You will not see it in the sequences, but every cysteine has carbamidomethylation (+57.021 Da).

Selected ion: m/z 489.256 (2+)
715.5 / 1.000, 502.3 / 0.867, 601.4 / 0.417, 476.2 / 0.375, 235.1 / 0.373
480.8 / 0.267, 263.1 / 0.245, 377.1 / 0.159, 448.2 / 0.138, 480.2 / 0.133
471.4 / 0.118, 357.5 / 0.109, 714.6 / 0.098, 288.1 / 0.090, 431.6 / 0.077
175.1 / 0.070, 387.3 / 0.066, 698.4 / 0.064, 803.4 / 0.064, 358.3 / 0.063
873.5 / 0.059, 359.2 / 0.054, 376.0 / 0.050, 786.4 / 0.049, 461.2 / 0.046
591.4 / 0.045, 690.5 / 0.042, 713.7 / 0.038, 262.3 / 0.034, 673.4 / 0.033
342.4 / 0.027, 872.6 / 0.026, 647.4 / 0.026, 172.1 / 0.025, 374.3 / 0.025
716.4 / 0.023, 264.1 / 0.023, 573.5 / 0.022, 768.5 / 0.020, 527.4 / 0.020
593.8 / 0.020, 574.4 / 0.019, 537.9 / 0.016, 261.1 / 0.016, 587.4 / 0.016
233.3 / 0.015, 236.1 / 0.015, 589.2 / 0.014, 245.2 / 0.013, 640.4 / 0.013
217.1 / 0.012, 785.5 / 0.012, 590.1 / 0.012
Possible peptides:
  DFNVDVLR (prob. 0.99)
Mods: none | Elemental formula: C43H68N12O14 | Calculated mass: 976.4978 Da | Share of listed intensity explained: 75% | From protein: Uncharacterized protein (NWMN_0823, A0A0H3KFC1) | Organism: Staphylococcus aureus | Precursor neutral mass: 976.497 Da
Annotation:
175.1  y1
235.1  a2
263.1  b2
288.1  y2
358.3  y6²⁺
377.1  b3
387.3  y3
448.2  a4
476.2  b4
480.2  prec-H2O²⁺
502.3  y4
591.4  b5
601.4  y5
673.4  b6-NH3
698.4  y6-NH3
715.5  y6
716.4  y6 isotope
786.4  b7-NH3
803.4  b7

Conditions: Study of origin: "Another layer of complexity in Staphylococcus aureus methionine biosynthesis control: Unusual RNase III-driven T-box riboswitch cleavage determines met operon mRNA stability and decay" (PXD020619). The biological material was derived from Staphylococcus aureus subsp. aureus str. Newman. The peptides come from proteins digested with trypsin. Fragments were measured at unit resolution, so match them within 0.5 m/z.